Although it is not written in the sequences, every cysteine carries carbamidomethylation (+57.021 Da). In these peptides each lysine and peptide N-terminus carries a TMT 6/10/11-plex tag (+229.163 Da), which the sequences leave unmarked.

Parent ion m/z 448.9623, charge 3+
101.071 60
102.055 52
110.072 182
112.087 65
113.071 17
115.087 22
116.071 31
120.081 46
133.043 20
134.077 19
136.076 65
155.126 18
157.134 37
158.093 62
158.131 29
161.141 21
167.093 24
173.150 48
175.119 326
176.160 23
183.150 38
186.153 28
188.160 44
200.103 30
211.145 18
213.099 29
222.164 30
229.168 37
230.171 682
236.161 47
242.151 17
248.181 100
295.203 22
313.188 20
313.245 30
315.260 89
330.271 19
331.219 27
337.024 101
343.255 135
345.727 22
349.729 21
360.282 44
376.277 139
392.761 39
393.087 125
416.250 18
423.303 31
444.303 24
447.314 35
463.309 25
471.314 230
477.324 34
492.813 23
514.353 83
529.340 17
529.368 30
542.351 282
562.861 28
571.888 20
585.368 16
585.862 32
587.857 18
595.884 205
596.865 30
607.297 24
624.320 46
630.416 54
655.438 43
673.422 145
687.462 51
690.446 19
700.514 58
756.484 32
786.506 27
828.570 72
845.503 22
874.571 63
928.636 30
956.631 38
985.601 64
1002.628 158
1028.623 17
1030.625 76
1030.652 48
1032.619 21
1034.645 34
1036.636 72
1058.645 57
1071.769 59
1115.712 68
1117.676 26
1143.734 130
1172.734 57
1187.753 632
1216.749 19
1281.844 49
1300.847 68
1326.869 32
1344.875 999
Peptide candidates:
  IQAITGKR (99%)
Modified residues: only the fixed ones
Chemical formula: C54[13C]8H111N15[15N]2O15
Theoretical neutral mass: 1343.8655 Da
Backbone bonds with an ion: 6 of 7
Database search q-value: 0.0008
Organism: Homo sapiens
Precursor neutral mass: 1343.865 Da
Order not fixed by the main ion series: G6-K7
Fragment matches:
ion	m/z
Imm-Q	101.071
Imm-R-17	112.087
y1-17	158.093
y1	175.119
intact tag	230.171
y3^2	295.203
int QAI	313.188
a1	315.260
b1	343.255
y4^2	345.727
b2	471.314
y7-18^2	492.813
a3	514.353
b3	542.351
b4	655.438
y4-17	673.422
y4	690.446
b5	756.484
y5-17	786.506
y6	874.571
y7-17	985.601
y7	1002.628
prec	1344.875

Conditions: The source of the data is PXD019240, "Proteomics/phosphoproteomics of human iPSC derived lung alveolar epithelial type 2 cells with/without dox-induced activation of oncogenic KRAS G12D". The material is from Homo sapiens. The sample: strain: iPSC line with NKX2-1 GFP and SFTPC tdTomato reporters; material: iPSC-derived alveolar epithelial type 2 cells; genotype: doxycycline-inducible KRAS G12D in AAVS1; extract: whole proteome; tmt mix: doxycycline vs vehicle. The proteins were cleaved with trypsin. Recorded on Q Exactive HF-X. Multiply charged fragments may be listed at their singly charged m/z, since the data were charge-deconvoluted.